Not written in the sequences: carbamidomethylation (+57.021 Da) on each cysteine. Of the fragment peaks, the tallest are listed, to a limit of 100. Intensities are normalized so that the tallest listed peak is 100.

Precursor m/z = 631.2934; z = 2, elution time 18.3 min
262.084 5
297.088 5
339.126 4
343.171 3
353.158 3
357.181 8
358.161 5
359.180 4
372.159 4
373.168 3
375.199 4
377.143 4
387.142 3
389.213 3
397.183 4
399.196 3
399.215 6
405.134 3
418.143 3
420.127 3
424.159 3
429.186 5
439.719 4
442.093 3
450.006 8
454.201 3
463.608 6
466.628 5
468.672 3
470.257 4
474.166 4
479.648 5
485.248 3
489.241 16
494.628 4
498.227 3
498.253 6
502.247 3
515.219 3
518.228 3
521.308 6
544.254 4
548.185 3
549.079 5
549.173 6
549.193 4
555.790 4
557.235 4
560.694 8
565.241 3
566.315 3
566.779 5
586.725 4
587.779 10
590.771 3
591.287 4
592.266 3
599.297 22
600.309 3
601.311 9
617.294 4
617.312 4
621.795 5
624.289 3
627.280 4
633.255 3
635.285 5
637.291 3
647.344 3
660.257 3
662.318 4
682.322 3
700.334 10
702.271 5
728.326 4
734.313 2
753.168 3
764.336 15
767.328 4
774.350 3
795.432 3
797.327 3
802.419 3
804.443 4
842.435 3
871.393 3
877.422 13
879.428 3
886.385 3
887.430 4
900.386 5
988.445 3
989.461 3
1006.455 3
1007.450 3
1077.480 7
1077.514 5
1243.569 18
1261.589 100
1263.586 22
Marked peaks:
  489.241 y_4
  617.294 y_5 +Q
  764.336 y_6 +M(+15.99)
  877.422 y_7 +L
  1006.455 y_8 +E
  1077.514 y_9 +A
  587.779 y_10++ +P
  498.253 b_5
  343.171 y_3-NH3
  599.297 y_5-H2O
  700.334 y_6-CH4SO
  988.445 y_8-H2O
  627.280 b_6-H2O
  470.257 a_5
  1261.589 prec
  1007.450 y_8 13C
Best match: SPAELM(+15.99)QEANR (confidence 99%)
Modified residues: oxidation on M6; Backbone bonds with an ion: 7 of 10; Taxon: Caulobacter vibrioides; Observed mass: 1260.572 Da

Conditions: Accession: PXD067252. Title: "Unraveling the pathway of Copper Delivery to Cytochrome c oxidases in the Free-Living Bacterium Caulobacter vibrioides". Sample from Caulobacter vibrioides NA1000. Experimental condition: strain: NA1000; material: whole cells. Peptides were produced with trypsin as the protease. These spectra were measured on timsTOF Pro.